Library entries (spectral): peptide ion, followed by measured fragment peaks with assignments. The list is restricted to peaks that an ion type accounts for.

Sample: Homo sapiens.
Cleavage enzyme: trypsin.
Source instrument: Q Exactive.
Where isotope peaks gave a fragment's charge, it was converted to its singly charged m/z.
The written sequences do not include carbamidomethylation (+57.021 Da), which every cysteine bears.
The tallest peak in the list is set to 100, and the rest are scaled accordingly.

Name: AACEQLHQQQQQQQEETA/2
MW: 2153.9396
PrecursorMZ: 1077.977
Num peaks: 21
101.071 44 imm. Q
110.072 9 imm. H
133.043 36 imm. C(cam)
191.102 27 y2
303.112 17 b3
387.150 15 int. QEE
418.137 11 int. CEQ
559.230 22 y5-H2O
577.251 9 y5
661.792 12 b11 2+
673.286 8 b6
717.301 10 b12-NH3 2+
725.822 10 b12 2+
781.338 16 b13-NH3 2+
810.353 38 b7
938.413 61 b8
1066.467 72 b9
1194.517 100 b10
1322.578 46 b11
1450.631 59 b12
1578.694 17 b13
Confidence: 99%

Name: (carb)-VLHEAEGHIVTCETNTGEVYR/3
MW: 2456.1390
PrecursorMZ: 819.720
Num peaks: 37
110.071 59 imm. H
115.086 10 a1
136.075 3 imm. Y
143.081 12 b1
175.118 10 y1
251.149 5 int. LH
262.084 5 int. TC
267.106 5 int. HE
338.180 4 y2
350.217 4 int. HIV
365.226 3 a3
380.191 3 int. LHE
393.223 9 b3
522.265 10 b4
593.303 5 b5
615.321 3 b11 2+
623.312 12 y5
722.347 5 b6
724.360 14 y6
779.363 24 b7
838.400 17 y7
888.427 57 a8
916.422 100 b8
939.449 31 y8
1001.509 9 a9
1029.510 23 b9
1068.493 19 y9
1101.494 5 y19 2+
1128.572 7 b10
1211.608 9 b11-H2O
1228.521 31 y10
1312.537 4 y11-NH3
1329.568 65 y11
1428.637 46 y12
1541.705 7 y13
1935.877 6 y17
2047.908 6 y18-NH3
Confidence: 90%

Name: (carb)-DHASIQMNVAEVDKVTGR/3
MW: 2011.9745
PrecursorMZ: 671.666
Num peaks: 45
101.071 11 imm. Q
102.055 5 imm. E
104.053 18 imm. M
110.071 30 imm. H
173.128 7 int. SI-CO
175.118 9 y1
201.086 7 int. AE
201.123 5 int. SI
209.103 5 int. HA
232.139 5 y2
244.128 4 int. DK
246.090 12 int. MN
296.098 42 b2
329.181 6 int. SIQ
333.187 16 y3
339.141 4 a3
367.135 22 b3
374.146 5 int. QMN
432.256 21 y4
436.156 15 b4-H2O
454.167 21 b4
549.240 26 b5-H2O
560.350 48 y5
567.251 11 b5
675.377 40 y6
695.308 56 b6
774.446 42 y7
826.347 18 b7
885.477 13 y8-H2O
903.487 54 y8
923.371 6 b8-NH3
940.390 35 b8
957.495 6 y9-NH3
974.523 100 y9
1039.459 16 b9
1073.594 19 y10
1187.634 24 y11
1318.674 19 y12
1429.713 13 y13-NH3
1446.736 6 y13
1559.815 5 y14
1646.841 13 y15
1717.877 9 y16
1854.942 10 y17
2012.974 9 precursor
Confidence: 90%

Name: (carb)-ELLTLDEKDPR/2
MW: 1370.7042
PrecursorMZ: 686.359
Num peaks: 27
102.055 2 imm. E
145.060 2 a1
158.092 1 y1-NH3
173.055 18 b1
175.118 11 y1
187.143 1 int. LT-CO
215.138 3 int. LT
254.158 2 y2-H2O
255.144 3 y2-NH3
258.143 2 a2
272.170 100 y2
286.138 19 b2
310.210 2 int. LLT-H2O
328.221 2 int. LLT
399.223 4 b3
443.249 1 int. LTLD
482.258 6 b4-H2O
488.196 3 int. DEKD
500.270 4 b4
595.337 2 b5-H2O
644.334 2 y5
759.356 5 y6
872.441 5 y7
973.489 11 y8
1083.515 3 b9-NH3
1086.580 2 y9
1100.542 8 b9
Confidence: 90%